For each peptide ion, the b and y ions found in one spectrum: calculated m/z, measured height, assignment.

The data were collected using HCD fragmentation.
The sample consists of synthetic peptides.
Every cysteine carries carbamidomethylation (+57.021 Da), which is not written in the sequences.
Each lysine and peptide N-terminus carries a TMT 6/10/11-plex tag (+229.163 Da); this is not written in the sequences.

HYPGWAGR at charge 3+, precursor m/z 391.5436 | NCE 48
pic 175.12 / 43 = y1
pic 184.12 / 9 = b1++
pic 232.14 / 14 = y2
pic 303.18 / 30 = y3
pic 367.23 / 100 = b1
pic 489.26 / 11 = y4
pic 530.29 / 9 = b2
pic 546.28 / 28 = y5
pic 643.33 / 5 = y6

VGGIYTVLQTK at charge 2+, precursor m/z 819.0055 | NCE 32
pic 329.24 / 100 = b1
pic 376.28 / 71 = y1
pic 386.26 / 31 = b2
pic 443.28 / 52 = b3
pic 477.32 / 90 = y2
pic 556.37 / 86 = b4
pic 605.38 / 74 = y3
pic 718.47 / 93 = y4
pic 719.43 / 62 = b5
pic 817.53 / 41 = y5
pic 820.48 / 65 = b6
pic 918.58 / 53 = y6
pic 919.55 / 80 = b7
pic 1032.63 / 55 = b8
pic 1081.65 / 69 = y7
pic 1160.69 / 39 = b9
pic 1194.73 / 9 = y8
pic 1251.75 / 16 = y9
pic 1261.74 / 16 = b10
pic 1308.77 / 75 = y10

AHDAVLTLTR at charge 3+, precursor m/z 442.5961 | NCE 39
pic 175.12 / 12 = y1
pic 219.64 / 42 = b2++
pic 276.17 / 5 = y2
pic 277.15 / 100 = b3++
pic 301.21 / 11 = b1
pic 312.67 / 34 = b4++
pic 362.20 / 1 = b5++
pic 389.25 / 7 = y3
pic 438.27 / 10 = b2
pic 490.30 / 18 = y4
pic 553.29 / 16 = b3
pic 603.38 / 17 = y5
pic 624.33 / 10 = b4
pic 702.45 / 4 = y6
pic 723.40 / 2 = b5
pic 773.49 / 1 = y7

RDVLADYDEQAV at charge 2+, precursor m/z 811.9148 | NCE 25
pic 189.12 / 3 = y2
pic 317.18 / 3 = y3
pic 446.22 / 4 = y4
pic 450.26 / 28 = b6++
pic 501.30 / 6 = b2
pic 531.79 / 4 = b7++
pic 589.31 / 67 = b8++
pic 653.83 / 26 = b9++
pic 713.45 / 2 = b4
pic 717.86 / 96 = b10++
pic 724.31 / 13 = y6
pic 753.38 / 100 = b11++
pic 784.49 / 6 = b5
pic 899.51 / 32 = b6
pic 1062.58 / 2 = b7
pic 1122.53 / 3 = y10
pic 1177.61 / 8 = b8
pic 1306.65 / 6 = b9
pic 1434.71 / 5 = b10

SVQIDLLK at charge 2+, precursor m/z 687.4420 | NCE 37
pic 317.20 / 59 = b1
pic 359.24 / 1 = y4++
pic 376.28 / 69 = y1
pic 416.27 / 39 = b2
pic 489.36 / 30 = y2
pic 544.33 / 66 = b3
pic 602.44 / 68 = y3
pic 657.41 / 24 = b4
pic 717.47 / 38 = y4
pic 772.44 / 100 = b5
pic 830.55 / 29 = y5
pic 885.52 / 40 = b6
pic 958.61 / 25 = y6
pic 998.61 / 29 = b7
pic 1057.68 / 18 = y7

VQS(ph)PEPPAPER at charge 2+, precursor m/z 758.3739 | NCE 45
pic 175.12 / 38 = y1
pic 304.16 / 1 = y2
pic 329.24 / 49 = b1
pic 401.21 / 14 = y3
pic 457.30 / 25 = b2
pic 472.25 / 4 = y4
pic 569.30 / 9 = y5
pic 666.36 / 100 = y6
pic 850.39 / 2 = b5
pic 892.45 / 15 = y8

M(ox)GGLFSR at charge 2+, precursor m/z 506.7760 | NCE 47
pic 175.12 / 100 = y1
pic 262.15 / 14 = y2
pic 377.21 / 2 = b1
pic 409.22 / 7 = y3
pic 434.23 / 2 = b2
pic 491.25 / 7 = b3
pic 522.30 / 3 = y4
pic 579.32 / 11 = y5
pic 604.33 / 4 = b4
pic 636.35 / 44 = y6

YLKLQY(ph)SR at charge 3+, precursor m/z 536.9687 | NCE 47
pic 175.12 / 100 = y1
pic 262.15 / 23 = y2
pic 393.23 / 96 = b1
pic 432.29 / 97 = b3++
pic 488.83 / 41 = b4++
pic 505.18 / 18 = y3
pic 506.32 / 40 = b2
pic 552.29 / 2 = y6++
pic 552.86 / 30 = b5++
pic 608.84 / 7 = y7++
pic 633.24 / 12 = y4
pic 674.38 / 2 = b6++
pic 717.89 / 6 = b7++
pic 746.32 / 24 = y5
pic 1216.67 / 14 = y7

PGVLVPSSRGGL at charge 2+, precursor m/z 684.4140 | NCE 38
pic 132.10 / 9 = y1
pic 189.12 / 4 = y2
pic 246.14 / 4 = y3
pic 327.22 / 2 = b1
pic 384.24 / 30 = b2
pic 402.25 / 3 = y4
pic 483.31 / 62 = b3
pic 489.28 / 4 = y5
pic 561.85 / 35 = b9++
pic 576.31 / 2 = y6
pic 590.36 / 4 = b10++
pic 596.40 / 87 = b4
pic 618.87 / 8 = b11++
pic 673.36 / 67 = y7
pic 695.47 / 100 = b5
pic 772.43 / 26 = y8
pic 879.55 / 5 = b7
pic 885.52 / 32 = y9
pic 966.58 / 4 = b8
pic 984.58 / 8 = y10
pic 1041.61 / 14 = y11

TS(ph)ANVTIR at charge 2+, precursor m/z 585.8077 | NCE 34
pic 175.12 / 100 = y1
pic 288.20 / 16 = y2
pic 331.22 / 20 = b1
pic 389.25 / 26 = y3
pic 488.32 / 17 = y4
pic 498.22 / 16 = b2
pic 602.36 / 14 = y5
pic 673.40 / 64 = y6
pic 683.30 / 18 = b4
pic 782.36 / 18 = b5
pic 883.41 / 4 = b6

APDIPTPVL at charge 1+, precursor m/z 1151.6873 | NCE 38
pic 231.17 / 1 = y2
pic 301.21 / 28 = b1
pic 328.22 / 13 = y3
pic 398.26 / 1 = b2
pic 429.27 / 2 = y4
pic 513.29 / 100 = b3
pic 526.32 / 3 = y5
pic 626.37 / 15 = b4
pic 723.42 / 3 = b5
pic 824.47 / 3 = b6